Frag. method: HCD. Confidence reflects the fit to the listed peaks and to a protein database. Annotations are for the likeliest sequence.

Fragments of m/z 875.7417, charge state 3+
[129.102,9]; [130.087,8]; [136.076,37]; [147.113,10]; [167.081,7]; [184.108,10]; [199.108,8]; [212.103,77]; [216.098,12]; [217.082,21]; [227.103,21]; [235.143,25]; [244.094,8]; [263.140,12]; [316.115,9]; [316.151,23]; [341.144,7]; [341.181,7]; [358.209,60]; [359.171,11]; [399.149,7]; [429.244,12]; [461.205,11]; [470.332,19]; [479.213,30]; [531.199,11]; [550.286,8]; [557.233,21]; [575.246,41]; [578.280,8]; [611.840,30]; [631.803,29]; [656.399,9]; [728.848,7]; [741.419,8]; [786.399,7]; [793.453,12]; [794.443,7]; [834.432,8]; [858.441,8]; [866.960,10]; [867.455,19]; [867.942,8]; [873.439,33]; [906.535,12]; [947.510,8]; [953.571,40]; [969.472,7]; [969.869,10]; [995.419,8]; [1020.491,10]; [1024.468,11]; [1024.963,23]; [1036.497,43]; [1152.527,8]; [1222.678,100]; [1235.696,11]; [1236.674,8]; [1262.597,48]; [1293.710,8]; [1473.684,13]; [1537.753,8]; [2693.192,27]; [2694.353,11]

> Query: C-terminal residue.
Residue: lysine (K).

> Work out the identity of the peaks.
- 358.209: y3
- 1262.597: y11
- 1036.497: y9
- 575.246: internal PNFSE
- 136.076: imm(Y)
- 873.439: y8
- 479.213: b4
- 631.803: y11²⁺
- 235.143: a2
- 316.151: internal SEV
- 1024.963: y18²⁺+i
- 1473.684: y13
- 429.244: y4
- 263.140: b2
- 359.171: internal PNF
- 1024.468: y18²⁺
- 461.205: b4-H2O
- 147.113: y1
- 129.102: y1-H2O
- 578.280: b5
- 130.087: y1-NH3
- 550.286: a5
- 1152.527: b10
- 341.144: internal EPN
- 341.181: y3-NH3
- 728.848: y13-NH3²⁺
- 786.399: y7

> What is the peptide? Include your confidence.
VYSEVPNFSEPNPEYSTQQAPNK [0.99]

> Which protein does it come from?
SOSS complex subunit B1 (NABP2, Q9BQ15), residues 101 to 123.